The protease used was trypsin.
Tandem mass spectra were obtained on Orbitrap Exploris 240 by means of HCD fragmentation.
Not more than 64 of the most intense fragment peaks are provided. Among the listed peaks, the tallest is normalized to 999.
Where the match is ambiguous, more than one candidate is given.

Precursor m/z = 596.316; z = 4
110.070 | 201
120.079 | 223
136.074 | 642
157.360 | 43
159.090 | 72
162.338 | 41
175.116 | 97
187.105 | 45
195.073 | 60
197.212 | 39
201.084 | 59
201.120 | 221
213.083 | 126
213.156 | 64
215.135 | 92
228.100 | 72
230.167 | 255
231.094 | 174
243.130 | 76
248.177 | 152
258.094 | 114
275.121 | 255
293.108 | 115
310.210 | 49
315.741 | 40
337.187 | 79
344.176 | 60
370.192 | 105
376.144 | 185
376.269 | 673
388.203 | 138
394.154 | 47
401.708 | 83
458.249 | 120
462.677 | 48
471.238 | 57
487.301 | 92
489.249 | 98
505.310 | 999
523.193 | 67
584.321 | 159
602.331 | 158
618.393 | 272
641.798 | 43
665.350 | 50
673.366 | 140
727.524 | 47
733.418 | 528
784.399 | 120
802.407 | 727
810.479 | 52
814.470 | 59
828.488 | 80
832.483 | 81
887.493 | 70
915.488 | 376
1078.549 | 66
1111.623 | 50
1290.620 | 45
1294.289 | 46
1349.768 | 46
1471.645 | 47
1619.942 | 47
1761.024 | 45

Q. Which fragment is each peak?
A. 376.27 y1, 505.31 y2, 618.39 y3, 733.42 y4, 832.48 y5, 275.12 b2, 388.20 b3, 489.25 b4, 602.33 b5, 673.37 b6, 337.19 b6++, 802.41 b7, 401.71 b7++, 915.49 b8, 458.25 b8++, 1078.55 b9, 487.30 y2-H2O, 814.47 y5-H2O, 370.19 b3-H2O, 471.24 b4-H2O, 584.32 b5-H2O, 784.40 b7-H2O, 1290.62 b11-H2O, 887.49 a8, 201.08 int. AE, 213.08 int. ET-H2O, 213.16 int. LV, 215.14 int. IT, 231.09 int. ET, 243.13 int. EI, 293.11 int. YE, 344.18 int. TEL, 376.14 int. YET-H2O, 394.15 int. YET, 523.19 int. YETE, 110.07 imm. H, 136.07 imm. Y, 230.17 tag ion

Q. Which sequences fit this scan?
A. HHITIAEIYETELVDIEK[TMT6plex] (confidence 99%)

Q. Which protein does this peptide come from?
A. Beta-soluble NSF attachment protein (Napb, P28663), residues 123 to 140.

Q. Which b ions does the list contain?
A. b2, b3, b4, b5, b6, b7, b8 and b9.

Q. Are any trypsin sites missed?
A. Count: 0.

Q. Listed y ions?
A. y1, y2, y3, y4 and y5.